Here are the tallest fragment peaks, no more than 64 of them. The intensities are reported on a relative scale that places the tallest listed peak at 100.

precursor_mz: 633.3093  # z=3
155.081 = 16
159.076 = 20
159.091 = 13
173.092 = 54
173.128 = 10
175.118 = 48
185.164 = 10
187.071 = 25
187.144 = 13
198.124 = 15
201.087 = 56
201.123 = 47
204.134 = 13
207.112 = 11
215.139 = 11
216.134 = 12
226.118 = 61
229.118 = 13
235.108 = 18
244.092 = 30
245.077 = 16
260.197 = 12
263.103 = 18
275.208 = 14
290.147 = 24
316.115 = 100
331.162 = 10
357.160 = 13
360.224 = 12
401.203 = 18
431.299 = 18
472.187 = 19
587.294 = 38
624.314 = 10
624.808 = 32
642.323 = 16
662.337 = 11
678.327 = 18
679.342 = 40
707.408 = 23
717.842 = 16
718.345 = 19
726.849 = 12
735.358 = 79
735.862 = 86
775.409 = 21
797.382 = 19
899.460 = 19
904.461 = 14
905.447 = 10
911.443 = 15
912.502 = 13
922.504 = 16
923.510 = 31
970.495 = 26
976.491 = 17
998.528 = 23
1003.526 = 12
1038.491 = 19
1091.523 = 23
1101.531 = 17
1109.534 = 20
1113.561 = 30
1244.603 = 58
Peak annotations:
- a2+, 173.092
- b2+, 201.087
- y2+, 275.208
- b3+, 316.115
- internal-PQM, 357.160
- y4+, 431.299
- internal-PQMD, 472.187
- y12-NH3++, 678.327
- y6+, 707.408
- y13-NH3++, 726.849
- y13++, 735.358
- y13++ isotope, 735.862
- y9+, 998.528
- y10+, 1113.561
- y11+, 1244.603
Possible peptides: {"AEDIPQMDSGFFEGVKK": 0.99}
Elemental formula: C84H128N20O28S
Mass error: +7.0 ppm
Backbone bonds with an ion: 9 of 16
Precursor neutral mass: 1896.906 Da

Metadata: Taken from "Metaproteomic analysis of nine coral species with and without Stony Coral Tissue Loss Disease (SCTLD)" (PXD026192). Experimental condition: organism: Pseudodiploria clivosa; material: coral nubbin (tissue with skeleton). The proteins were cleaved with trypsin. Source instrument: Orbitrap Fusion Lumos.